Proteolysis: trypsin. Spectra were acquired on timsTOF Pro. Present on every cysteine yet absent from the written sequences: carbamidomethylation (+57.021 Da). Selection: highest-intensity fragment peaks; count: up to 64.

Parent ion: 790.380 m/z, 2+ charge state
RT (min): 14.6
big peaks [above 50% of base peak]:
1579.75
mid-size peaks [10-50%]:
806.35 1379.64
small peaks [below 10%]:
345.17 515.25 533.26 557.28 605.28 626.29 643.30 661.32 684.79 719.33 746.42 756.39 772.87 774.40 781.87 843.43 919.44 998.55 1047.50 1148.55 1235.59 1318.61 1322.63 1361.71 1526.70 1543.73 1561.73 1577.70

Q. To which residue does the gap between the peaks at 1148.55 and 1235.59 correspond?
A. They sit 87.04 apart, and that matches serine (S) (residue mass 87.03).

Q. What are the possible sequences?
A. SLGSSTQLSNDEVDK
Probability correct: 99%

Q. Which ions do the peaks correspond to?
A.
mz,ion
345.17,b4
515.25,b6-H2O
533.26,b6
605.28,y5
643.30,b7-H2O
661.32,b7
719.33,y6
756.39,b8-H2O
774.40,b8
781.87,prec-NH3++
806.35,y7
843.43,b9-H2O
919.44,y8
1047.50,y9
1148.55,y10
1235.59,y11
1318.61,b13
1322.63,y12
1379.64,y13
1579.75,prec

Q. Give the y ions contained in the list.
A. y5, y6, y7, y8, y9, y10, y11, y12 and y13.

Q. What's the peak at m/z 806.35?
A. The m/z 806.35 peak is y7, meaning the last 7 residues (SNDEVDK), charge 1+.

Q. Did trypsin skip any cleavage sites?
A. Missed cleavages: none.